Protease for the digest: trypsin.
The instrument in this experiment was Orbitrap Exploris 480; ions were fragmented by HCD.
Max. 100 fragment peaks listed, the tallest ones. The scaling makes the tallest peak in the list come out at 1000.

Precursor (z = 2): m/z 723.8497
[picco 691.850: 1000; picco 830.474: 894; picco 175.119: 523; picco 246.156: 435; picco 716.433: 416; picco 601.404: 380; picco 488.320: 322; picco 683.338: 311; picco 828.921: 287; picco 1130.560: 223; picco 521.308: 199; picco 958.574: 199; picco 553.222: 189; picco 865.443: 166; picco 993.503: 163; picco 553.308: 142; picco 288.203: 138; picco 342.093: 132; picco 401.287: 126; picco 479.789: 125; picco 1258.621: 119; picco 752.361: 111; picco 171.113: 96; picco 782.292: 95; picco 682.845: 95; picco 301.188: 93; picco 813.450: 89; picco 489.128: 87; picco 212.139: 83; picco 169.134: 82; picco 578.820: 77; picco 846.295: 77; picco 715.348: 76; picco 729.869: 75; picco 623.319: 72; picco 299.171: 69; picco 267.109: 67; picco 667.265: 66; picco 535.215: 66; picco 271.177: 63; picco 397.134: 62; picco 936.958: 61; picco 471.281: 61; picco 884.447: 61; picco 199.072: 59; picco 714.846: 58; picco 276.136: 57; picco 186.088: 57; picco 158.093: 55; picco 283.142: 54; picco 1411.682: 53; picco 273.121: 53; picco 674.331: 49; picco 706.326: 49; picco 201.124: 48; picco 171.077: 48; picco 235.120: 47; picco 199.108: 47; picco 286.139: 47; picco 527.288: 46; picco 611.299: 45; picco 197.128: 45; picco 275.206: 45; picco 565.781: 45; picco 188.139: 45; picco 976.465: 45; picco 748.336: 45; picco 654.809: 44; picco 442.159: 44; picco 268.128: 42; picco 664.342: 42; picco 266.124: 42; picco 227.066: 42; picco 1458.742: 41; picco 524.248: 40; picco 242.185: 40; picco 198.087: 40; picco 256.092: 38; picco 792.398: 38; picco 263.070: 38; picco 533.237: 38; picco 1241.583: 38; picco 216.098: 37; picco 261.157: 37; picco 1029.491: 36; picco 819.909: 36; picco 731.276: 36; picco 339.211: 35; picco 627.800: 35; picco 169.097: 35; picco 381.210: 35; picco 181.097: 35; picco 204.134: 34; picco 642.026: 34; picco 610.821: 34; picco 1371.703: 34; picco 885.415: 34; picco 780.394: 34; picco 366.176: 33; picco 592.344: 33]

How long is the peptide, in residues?
12 residues.

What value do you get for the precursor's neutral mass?
(m/z − 1.00728) × 2 = 1445.685 Da.

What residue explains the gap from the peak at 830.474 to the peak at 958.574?
With a residue mass of 128.095, lysine (K) matches the gap of 128.100.

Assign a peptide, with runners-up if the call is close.
(-17.03)-QDDM(+15.99)KNDLSLLR - secure

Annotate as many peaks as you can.
* 158.09 = y1-NH3
* 175.12 = y1
* 199.07 = a2
* 227.07 = b2
* 271.18 = y2-NH3
* 288.20 = y2
* 342.09 = b3
* 401.29 = y3
* 479.79 = y8++
* 488.32 = y4
* 489.13 = b4
* 521.31 = y9-CH4SO++
* 553.22 = b5-CH4SO
* 553.31 = y9++
* 578.82 = y10-CH4SO++
* 601.40 = y5
* 610.82 = y10++
* 667.27 = b6-CH4SO
* 691.85 = precursor-CH4SO++
* 714.85 = precursor-H2O++
* 715.35 = precursor-H2O++ 13C
* 716.43 = y6
* 782.29 = b7-CH4SO
* 813.45 = y7-NH3
* 830.47 = y7
* 846.30 = b7
* 958.57 = y8

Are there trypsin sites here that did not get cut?
1, after K5.

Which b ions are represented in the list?
b2, b3, b4 and b7.

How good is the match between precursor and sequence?
That is an error of +1.9 ppm, since the calculated m/z is 723.8483.

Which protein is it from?
Serine protease nudel (692672, A0A8R2C6P3), residues 717 to 728; the same sequence is also encoded elsewhere (other genes: 1).